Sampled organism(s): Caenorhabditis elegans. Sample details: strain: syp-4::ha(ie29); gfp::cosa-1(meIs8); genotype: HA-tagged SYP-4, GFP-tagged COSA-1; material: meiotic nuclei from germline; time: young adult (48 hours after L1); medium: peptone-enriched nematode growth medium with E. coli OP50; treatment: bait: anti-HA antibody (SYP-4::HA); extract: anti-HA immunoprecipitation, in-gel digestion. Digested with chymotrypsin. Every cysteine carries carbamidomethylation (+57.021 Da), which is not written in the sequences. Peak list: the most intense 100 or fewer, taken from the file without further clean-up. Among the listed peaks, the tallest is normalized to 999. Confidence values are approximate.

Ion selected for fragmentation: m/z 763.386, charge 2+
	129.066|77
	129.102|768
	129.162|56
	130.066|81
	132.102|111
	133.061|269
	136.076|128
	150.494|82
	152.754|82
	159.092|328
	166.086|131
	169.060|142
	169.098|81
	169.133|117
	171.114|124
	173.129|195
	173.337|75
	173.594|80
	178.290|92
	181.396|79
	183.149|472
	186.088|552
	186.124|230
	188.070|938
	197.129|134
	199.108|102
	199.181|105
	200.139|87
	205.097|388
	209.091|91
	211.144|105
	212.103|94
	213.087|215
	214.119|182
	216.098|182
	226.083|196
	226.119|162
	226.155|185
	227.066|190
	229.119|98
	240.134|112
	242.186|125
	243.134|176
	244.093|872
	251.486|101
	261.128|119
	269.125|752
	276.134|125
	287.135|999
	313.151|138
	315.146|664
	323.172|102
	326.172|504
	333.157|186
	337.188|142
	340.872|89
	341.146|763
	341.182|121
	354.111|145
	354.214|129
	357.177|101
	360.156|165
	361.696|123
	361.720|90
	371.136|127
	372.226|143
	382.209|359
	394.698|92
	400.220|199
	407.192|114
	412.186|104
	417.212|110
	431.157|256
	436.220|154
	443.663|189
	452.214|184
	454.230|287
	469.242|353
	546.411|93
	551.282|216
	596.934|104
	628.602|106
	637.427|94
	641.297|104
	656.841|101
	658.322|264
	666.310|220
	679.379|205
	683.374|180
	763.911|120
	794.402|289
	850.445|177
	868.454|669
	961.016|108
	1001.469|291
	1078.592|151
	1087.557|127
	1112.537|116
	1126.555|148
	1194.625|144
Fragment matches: y1+ = 205.097, y2+ = 333.157, y5+ = 658.322, y9+ = 1126.555, b2+ = 186.088, b3+ = 287.135, b4+ = 400.220, b8+ = 868.454, b10+ = 1078.592, y2-H2O+ = 315.146, y3-NH3+ = 431.157, y5-NH3+ = 641.297, b2-NH3+ = 169.060, b3-H2O+ = 269.125, b4-H2O+ = 382.209, b7-H2O++ = 361.696, b8-H2O+ = 850.445, a4+ = 372.226, int. PID = 326.172, int. PDQ = 341.146, int. KPD = 341.182, int. IDQ = 357.177, int. DQPI = 454.230, int. KPDQ = 469.242, int. PDQPI = 551.282, int. PDQPID = 666.310, W immonium = 159.092
Ranking:
- ANTIKPDQPIDQW (almost certain)
Monoisotopic mass: 1524.7573 Da; Intensity explained: 43%